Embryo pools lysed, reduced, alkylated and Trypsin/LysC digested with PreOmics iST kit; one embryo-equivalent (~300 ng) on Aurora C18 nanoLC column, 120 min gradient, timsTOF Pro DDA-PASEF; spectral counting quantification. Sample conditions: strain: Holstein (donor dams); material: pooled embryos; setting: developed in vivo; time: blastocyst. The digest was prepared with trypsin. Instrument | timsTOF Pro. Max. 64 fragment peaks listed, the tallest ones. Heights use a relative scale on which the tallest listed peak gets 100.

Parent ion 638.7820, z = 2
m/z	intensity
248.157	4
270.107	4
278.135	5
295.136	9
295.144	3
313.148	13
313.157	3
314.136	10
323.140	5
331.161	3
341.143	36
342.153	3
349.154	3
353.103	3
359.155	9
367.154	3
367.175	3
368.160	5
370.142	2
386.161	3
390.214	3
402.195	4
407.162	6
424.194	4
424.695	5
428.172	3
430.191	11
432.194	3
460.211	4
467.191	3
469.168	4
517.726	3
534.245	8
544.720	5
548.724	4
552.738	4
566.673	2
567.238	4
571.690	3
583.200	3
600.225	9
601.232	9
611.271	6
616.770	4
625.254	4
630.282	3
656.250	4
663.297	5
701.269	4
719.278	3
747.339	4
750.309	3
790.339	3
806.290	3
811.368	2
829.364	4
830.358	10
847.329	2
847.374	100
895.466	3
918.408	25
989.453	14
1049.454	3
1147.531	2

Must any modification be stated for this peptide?
No.

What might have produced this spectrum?
EGTAAPSENGDTK - very high

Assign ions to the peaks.
y2 at 248.157 | b3-H2O at 270.107 | y6-H2O++ at 323.140 | a4 at 331.161 | b4-H2O at 341.143 | b4 at 359.155 | y7-NH3++ at 367.154 | y4-H2O at 402.195 | y8++ at 424.194 | b5 at 430.191 | y5 at 534.245 | internal-PSENGD at 600.225 | prec-NH3++ at 630.282 | y6 at 663.297 | y8-H2O at 829.364 | y8-NH3 at 830.358 | y8 at 847.374 | y9 at 918.408 | y10 at 989.453 | y12 at 1147.531

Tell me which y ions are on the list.
y2, y5, y6, y8, y9, y10 and y12.

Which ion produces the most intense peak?
The ion at m/z 847.374 is y8, corresponding to the last 8 residues (PSENGDTK), charge 1+.